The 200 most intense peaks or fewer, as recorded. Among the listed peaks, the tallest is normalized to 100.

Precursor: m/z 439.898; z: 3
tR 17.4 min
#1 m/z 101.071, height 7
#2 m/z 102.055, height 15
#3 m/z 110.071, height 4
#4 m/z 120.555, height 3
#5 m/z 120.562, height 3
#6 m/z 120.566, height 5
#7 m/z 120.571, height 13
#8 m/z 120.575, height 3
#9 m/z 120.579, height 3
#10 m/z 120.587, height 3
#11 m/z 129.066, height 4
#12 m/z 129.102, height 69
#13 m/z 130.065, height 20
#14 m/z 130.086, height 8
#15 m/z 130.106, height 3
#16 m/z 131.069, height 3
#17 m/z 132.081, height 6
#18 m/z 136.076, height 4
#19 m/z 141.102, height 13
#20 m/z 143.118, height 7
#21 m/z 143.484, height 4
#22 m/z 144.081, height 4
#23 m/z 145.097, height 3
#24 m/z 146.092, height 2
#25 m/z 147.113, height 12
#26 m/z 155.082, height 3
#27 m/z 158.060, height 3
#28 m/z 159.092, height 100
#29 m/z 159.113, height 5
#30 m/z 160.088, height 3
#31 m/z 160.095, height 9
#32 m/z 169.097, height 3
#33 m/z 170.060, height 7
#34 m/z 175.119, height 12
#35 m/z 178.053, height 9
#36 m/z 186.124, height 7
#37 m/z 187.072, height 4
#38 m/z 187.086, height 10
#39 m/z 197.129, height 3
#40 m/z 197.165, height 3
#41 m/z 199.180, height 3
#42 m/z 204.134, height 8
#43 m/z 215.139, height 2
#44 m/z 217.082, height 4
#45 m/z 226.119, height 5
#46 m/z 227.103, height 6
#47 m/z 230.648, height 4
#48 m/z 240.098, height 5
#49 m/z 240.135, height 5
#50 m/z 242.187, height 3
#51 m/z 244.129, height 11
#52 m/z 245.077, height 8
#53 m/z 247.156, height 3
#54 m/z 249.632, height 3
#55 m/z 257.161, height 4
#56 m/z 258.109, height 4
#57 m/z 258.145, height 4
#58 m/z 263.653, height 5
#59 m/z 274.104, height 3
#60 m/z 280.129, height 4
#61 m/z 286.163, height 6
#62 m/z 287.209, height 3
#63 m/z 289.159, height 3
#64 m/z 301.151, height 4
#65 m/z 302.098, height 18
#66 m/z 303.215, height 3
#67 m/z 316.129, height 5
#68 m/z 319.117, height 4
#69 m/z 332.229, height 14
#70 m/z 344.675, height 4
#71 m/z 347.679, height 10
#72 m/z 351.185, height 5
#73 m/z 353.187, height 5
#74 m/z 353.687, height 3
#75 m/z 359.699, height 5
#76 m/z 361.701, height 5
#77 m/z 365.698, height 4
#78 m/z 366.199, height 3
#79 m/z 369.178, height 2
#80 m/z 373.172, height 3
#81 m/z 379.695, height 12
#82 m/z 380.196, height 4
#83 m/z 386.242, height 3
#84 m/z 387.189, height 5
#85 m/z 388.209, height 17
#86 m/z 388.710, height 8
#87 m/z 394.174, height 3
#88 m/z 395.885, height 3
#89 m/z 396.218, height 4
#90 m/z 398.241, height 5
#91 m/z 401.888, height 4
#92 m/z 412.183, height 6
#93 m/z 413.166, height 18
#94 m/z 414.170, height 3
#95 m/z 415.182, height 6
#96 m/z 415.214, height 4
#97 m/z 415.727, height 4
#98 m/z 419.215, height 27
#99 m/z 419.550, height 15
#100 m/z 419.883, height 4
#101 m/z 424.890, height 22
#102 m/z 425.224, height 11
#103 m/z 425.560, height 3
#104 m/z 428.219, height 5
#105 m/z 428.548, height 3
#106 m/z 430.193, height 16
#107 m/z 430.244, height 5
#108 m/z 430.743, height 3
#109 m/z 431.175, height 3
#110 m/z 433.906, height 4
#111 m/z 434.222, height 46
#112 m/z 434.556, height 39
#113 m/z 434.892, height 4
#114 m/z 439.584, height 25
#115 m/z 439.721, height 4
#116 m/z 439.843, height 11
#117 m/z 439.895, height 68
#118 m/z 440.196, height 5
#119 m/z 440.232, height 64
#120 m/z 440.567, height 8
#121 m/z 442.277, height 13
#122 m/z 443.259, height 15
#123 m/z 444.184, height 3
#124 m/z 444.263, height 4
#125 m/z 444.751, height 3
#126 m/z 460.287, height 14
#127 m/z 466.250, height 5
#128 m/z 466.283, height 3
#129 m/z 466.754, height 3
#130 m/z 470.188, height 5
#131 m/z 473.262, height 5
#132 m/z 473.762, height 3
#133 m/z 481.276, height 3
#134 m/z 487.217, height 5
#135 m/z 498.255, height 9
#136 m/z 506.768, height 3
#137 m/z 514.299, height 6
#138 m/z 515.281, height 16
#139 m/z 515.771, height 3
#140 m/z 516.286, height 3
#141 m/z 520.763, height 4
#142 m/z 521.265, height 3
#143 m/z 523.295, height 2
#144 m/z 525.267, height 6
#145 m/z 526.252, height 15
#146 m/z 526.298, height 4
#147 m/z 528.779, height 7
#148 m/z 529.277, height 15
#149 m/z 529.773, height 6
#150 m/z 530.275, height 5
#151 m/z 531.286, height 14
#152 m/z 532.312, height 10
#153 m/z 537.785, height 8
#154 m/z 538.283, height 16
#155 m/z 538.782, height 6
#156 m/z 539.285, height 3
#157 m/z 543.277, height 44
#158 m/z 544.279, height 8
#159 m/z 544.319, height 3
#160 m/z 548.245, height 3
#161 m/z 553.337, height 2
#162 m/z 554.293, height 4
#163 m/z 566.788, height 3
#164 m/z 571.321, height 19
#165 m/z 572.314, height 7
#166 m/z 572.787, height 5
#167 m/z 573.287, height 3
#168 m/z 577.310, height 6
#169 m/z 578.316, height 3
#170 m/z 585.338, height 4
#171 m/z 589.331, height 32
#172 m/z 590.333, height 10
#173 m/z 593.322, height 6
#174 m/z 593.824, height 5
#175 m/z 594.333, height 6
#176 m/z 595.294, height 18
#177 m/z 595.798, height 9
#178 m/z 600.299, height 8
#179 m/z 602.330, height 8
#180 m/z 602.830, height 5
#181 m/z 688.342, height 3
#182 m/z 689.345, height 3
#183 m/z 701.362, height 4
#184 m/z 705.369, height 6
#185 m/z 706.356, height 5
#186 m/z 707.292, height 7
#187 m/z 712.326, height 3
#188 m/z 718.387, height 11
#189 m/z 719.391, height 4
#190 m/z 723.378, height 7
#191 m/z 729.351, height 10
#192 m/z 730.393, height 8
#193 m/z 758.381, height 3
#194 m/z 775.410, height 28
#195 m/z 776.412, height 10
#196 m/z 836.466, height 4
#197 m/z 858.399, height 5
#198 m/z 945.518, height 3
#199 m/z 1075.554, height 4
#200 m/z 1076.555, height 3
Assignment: KDEGIWEQK(+57.02)K
Probability: 0.70
Lower-ranked matches: KDEGIWEQKK(+57.02), 0.05
Annotation, taking the likeliest candidate: 159.092 imm W; 129.102 y1-H2O; 439.895 p+++; 440.232 p+++ M+1; 434.222 p-NH3+++; 543.277 b5; 434.556 p-NH3+++ M+1; 589.331 y4; 775.410 y5; 571.321 y4-H2O; 302.098 int. DEG; 595.294 y9++; 413.166 b4-NH3; 388.209 y5++; 515.281 a5; 430.193 b4; 526.252 b5-NH3; 443.259 y3-NH3; 102.055 imm E; 332.229 y2; 460.287 y3; 442.277 y3-H2O; 379.695 y5-NH3++; 147.113 y1; 244.129 b2; 729.351 b6; 590.333 y4 M+1; 776.412 y5 M+1; 160.095 imm W M+1; 595.798 y9++ M+1; 537.785 y8++; 130.086 y1-NH3; 544.279 b5 M+1; 388.710 y5++ M+1; 245.077 int. DE; 440.567 p+++ M+2; 101.071 imm Q; 528.779 y8-H2O++; 525.267 b5-H2O; 412.183 b4-H2O; 227.103 b2-NH3; 415.182 int. DEGI; 286.163 y4-H2O++; 240.098 int. EQ-H2O; 473.262 y7++; 226.119 b2-H2O; 316.129 int. WE; 858.399 b7; 217.082 int. DE-CO; 701.362 a6; 434.892 p-NH3+++ M+2; 380.196 y5-NH3++ M+1; 258.109 int. EQ; 444.263 y3-NH3 M+1; 187.072 int. EG; 230.648 y3++; 712.326 b6-NH3; 473.762 y7++ M+1; 130.106 y1-H2O M+1; 758.381 y5-NH3; 945.518 y7; 444.184 int. WEQ; 373.172 b3; 516.286 a5 M+1; 444.751 y6++; 414.170 b4-NH3 M+1

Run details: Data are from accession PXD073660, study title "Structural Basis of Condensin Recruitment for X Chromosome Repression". Species: Caenorhabditis elegans. Sample conditions: treatment: BS3 cross-linking; dose: 0.5 mM BS3; extract: in-gel trypsin digest of cross-linked bands. Enzymatic digestion was performed using trypsin. The instrument in this experiment was Orbitrap Ascend.